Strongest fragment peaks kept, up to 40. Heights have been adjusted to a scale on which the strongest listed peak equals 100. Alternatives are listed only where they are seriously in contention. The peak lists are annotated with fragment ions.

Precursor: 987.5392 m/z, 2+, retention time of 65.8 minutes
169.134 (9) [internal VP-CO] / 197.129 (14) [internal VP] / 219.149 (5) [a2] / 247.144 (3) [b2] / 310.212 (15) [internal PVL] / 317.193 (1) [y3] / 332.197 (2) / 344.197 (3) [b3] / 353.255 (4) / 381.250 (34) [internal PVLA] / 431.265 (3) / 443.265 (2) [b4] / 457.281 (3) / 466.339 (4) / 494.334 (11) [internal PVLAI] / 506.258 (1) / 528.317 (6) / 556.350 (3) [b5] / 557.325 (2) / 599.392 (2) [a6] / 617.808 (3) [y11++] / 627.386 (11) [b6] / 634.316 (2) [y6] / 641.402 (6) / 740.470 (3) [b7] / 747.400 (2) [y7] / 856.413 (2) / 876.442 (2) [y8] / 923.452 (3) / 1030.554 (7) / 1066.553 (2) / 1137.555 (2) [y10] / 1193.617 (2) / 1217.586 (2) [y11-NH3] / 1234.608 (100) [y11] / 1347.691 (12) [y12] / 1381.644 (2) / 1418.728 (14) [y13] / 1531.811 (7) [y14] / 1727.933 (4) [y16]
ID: FVPVLAIPNFELSTEAAR
Reliability: almost certain, 99%
Modifications: none | Molecular formula: C92H144N22O26 | Theoretical neutral mass: 1973.0622 Da | Matched intensity: 84% | Neutral mass: 1973.064 Da | Order taken from the database: F1-V2, N9-F10, S13-E15, A16-R18

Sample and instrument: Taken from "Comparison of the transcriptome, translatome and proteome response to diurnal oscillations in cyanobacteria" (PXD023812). The analysed material came from Synechocystis sp. PCC 6803 substr. GT-I. The sample: strain: PCC 6803 substrain GT-I; material: cells; medium: BG-11; setting: turbidostat photobioreactor, artificial day-night light regime, 7% CO2. Digestion was done with trypsin. Mass spectrometer Q Exactive HF, fragmentation HCD.